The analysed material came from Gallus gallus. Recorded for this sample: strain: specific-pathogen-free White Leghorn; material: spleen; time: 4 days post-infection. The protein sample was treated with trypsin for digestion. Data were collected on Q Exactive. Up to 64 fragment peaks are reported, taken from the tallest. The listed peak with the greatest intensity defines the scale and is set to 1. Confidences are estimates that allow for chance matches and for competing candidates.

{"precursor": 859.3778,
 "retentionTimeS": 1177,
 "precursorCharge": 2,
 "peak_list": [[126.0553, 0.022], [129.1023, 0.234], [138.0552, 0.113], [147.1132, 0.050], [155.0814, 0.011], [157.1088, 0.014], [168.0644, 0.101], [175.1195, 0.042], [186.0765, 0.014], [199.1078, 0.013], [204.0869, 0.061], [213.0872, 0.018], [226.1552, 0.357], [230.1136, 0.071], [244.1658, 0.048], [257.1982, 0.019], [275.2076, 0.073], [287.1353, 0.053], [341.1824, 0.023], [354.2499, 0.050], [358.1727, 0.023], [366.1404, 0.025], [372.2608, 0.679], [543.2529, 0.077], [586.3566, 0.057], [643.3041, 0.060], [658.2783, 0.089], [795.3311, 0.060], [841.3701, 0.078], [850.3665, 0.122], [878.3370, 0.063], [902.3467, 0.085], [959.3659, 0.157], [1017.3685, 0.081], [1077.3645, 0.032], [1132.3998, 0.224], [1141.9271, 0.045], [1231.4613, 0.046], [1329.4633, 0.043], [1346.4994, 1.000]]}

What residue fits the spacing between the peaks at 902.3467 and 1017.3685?
A gap of 115.0218 fits aspartate (D), residue mass 115.0269.

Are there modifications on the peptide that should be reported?
No modifications to list.

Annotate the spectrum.
147.1132 [y1] | 275.2076 [y2] | 372.2608 [y3] | 586.3566 [y5] | 543.2529 [b5] | 658.2783 [b6] | 902.3467 [b8] | 1017.3685 [b9] | 1132.3998 [b10] | 1231.4613 [b11] | 1346.4994 [b12] | 129.1023 [y1-18] | 257.1982 [y2-18] | 354.2499 [y3-18] | 1329.4633 [b12-17] | 850.3665 [precursor-18^2] | 213.0872 [internal DP] | 226.1552 [internal PK] | 341.1824 [internal DPK]

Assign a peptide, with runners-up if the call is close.
RAAEDDEDDDVDPKK (confident)